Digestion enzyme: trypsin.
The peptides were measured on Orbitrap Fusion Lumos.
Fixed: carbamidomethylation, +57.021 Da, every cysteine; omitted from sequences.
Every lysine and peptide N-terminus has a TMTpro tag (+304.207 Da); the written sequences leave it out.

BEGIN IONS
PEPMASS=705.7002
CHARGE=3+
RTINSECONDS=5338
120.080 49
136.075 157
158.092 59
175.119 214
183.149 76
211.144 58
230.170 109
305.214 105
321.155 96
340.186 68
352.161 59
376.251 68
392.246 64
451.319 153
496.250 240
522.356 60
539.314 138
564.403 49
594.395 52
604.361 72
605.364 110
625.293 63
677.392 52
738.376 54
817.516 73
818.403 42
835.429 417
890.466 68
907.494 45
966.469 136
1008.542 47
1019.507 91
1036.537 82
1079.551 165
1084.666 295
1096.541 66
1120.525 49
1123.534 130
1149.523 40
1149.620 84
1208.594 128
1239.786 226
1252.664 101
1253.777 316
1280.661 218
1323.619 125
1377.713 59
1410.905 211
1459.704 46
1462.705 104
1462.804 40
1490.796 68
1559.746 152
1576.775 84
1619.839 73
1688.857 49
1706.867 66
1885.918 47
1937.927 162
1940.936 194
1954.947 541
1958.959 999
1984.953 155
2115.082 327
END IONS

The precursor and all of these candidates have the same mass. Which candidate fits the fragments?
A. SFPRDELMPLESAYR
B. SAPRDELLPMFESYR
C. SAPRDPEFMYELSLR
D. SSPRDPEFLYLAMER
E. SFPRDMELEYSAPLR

It's A: SFPRDELMPLESAYR. The matched b and y ions number 20 for A, 2 for B, 2 for C, 2 for D and 9 for E.

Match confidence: 99%
Fragment annotation:
175.119 → y1
496.250 → y4
625.293 → y5
738.376 → y6
835.429 → y7
966.469 → y8
1079.551 → y9
1208.594 → y10
1323.619 → y11
1576.775 → y13
392.246 → b1
539.314 → b2
907.494 → b5
1036.537 → b6
1149.620 → b7
1280.661 → b8
1377.713 → b9
1490.796 → b10
1619.839 → b11
1706.867 → b12
158.092 → y1-NH3
321.155 → y2-NH3
818.403 → y7-NH3
1462.705 → y12-NH3
1559.746 → y13-NH3
890.466 → b5-NH3
1019.507 → b6-NH3
1688.857 → b12-H2O
1008.542 → a6
1252.664 → a8
1462.804 → a10
2115.082 → prec
340.186 → PLE internal
120.080 → imm(F)
136.075 → imm(Y)
305.214 → whole tag